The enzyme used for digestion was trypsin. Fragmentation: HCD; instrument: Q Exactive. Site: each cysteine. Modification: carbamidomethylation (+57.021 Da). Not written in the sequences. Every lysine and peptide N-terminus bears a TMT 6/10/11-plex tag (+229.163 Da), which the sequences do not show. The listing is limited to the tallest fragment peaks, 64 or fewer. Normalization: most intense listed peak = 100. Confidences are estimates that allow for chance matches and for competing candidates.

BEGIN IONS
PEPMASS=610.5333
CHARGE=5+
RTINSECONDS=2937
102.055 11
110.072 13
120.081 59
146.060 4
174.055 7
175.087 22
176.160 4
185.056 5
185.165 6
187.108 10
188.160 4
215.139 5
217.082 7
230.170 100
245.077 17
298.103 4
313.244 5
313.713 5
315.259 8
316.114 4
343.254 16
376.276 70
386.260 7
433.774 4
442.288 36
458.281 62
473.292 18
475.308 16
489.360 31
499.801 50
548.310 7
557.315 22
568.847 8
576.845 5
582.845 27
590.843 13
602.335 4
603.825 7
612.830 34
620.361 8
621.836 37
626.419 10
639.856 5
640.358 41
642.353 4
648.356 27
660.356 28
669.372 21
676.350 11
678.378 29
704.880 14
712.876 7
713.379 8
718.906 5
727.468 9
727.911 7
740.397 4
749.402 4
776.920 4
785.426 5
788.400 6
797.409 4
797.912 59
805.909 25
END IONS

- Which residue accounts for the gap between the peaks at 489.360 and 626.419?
  For a gap of 137.059, the match is histidine (H), with residue mass 137.059.

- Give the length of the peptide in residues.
  19 amino acid residues.

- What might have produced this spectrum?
  IDW[Oxidation]FKDEADVLEDDRTHIK, good

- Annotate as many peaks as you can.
  102.055: immonium E, 110.072: immonium H, 120.081: immonium F, 217.082: internal-DE-CO, 230.170: cleaved tag, 245.077: internal-DE, 298.103: internal-DEA-H2O, 313.713: y3²⁺, 315.259: a1, 316.114: internal-DEA, 343.254: b1, 376.276: y1, 433.774: y5-NH3²⁺, 442.288: y5²⁺, 458.281: b2, 473.292: internal-KD, 489.360: y2, 499.801: y6²⁺, 548.310: y7-H2O²⁺, 557.315: y7²⁺, 582.845: b5²⁺, 602.335: internal-KDE, 612.830: y8-H2O²⁺, 620.361: internal-FKD, 621.836: y8²⁺, 626.419: y3, 640.358: b6²⁺, 660.356: b3, 669.372: y9-H2O²⁺, 678.378: y9²⁺, 704.880: b7²⁺, 718.906: y10-H2O²⁺, 727.468: y4, 727.911: y10²⁺, 740.397: b8²⁺, 749.402: internal-FKDE, 785.426: y11²⁺, 797.912: b9²⁺